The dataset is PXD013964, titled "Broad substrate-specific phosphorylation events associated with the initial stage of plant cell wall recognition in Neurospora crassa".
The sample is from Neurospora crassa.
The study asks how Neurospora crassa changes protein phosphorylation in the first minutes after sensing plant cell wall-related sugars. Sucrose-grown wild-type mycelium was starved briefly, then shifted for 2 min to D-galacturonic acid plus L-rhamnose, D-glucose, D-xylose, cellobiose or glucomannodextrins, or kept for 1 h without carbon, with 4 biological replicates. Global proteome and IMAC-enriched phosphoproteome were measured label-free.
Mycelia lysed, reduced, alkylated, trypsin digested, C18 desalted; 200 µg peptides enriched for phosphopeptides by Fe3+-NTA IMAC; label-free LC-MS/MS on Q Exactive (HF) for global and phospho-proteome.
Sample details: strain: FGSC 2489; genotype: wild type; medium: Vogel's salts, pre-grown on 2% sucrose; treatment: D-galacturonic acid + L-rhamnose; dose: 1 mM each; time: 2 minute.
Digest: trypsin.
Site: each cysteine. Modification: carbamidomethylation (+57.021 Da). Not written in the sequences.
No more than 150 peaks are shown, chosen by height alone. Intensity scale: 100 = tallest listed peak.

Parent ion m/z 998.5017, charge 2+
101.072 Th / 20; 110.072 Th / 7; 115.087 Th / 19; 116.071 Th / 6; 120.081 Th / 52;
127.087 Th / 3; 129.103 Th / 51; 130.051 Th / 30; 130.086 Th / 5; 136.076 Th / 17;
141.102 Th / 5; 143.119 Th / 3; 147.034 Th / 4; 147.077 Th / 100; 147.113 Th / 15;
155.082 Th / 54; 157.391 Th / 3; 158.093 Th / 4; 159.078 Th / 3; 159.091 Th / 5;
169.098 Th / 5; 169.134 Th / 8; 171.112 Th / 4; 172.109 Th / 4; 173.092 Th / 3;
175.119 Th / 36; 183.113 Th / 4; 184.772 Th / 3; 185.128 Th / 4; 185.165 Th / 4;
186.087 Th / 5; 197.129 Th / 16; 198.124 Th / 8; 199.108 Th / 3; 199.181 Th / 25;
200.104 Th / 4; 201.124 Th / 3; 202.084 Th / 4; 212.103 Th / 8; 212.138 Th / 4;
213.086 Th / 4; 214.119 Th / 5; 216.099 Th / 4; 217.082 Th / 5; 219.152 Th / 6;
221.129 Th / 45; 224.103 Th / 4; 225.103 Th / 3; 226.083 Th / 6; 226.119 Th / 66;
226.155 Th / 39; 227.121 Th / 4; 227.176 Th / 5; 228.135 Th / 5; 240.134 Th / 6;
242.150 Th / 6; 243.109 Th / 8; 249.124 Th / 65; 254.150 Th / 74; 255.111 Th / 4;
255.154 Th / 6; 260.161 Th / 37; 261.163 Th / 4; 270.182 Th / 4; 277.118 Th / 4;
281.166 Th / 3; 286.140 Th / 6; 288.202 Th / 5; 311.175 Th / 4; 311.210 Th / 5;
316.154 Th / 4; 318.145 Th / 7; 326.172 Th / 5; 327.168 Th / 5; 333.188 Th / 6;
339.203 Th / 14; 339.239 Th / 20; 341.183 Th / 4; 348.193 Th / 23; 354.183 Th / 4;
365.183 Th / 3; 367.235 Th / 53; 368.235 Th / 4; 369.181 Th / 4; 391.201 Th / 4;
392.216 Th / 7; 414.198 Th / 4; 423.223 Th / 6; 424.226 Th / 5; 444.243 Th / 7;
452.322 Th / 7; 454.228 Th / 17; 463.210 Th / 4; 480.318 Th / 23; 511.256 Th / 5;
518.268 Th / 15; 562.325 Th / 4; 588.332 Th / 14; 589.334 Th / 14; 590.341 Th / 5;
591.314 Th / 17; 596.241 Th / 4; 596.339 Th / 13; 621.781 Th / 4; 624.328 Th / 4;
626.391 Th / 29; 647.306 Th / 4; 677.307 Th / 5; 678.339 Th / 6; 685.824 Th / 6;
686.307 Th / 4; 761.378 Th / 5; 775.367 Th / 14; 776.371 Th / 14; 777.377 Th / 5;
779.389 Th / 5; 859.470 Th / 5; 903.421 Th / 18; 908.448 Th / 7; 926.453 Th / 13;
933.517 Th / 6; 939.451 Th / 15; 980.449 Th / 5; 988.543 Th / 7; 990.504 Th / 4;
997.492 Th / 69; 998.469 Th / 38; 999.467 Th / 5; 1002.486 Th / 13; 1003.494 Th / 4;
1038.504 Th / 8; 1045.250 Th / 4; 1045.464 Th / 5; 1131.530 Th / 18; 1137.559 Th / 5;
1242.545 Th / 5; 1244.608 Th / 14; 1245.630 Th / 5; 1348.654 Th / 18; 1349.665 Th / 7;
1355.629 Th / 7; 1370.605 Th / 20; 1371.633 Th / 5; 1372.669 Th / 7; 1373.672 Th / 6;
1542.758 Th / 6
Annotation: 175.119 -> y1+, 333.188 -> y3+, 518.268 -> y5+, 647.306 -> y6+, 775.367 -> y7+, 903.421 -> y8+, 1002.486 -> y9+, 1131.530 -> y10+, 1244.608 -> y11+, 1372.669 -> y12+, 1542.758 -> y14+, 226.119 -> b2+, 339.203 -> b3+, 454.228 -> b4+, 511.256 -> b5+, 624.328 -> b6+, 158.093 -> y1-NH3+, 1355.629 -> y12-NH3+, 678.339 -> y12-NH3++, 198.124 -> a2+, 311.210 -> a3+, 596.339 -> a6+, 101.072 -> imm Q, 227.121 -> b2+ iso1, 776.371 -> y7+ iso1, 777.377 -> y7+ iso2, 1003.494 -> y9+ iso1, 1373.672 -> y12+ iso1
Plausible peptides:
* PQLDGLQIEVQQEGQGTR, 99%
Chemical formula: C83H138N26O31
Calculated mass: 1995.0021 Da
Error: -6.7 ppm
Explained intensity: 20%
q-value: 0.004
Organism: Neurospora crassa
Neutral mass: 1994.989 Da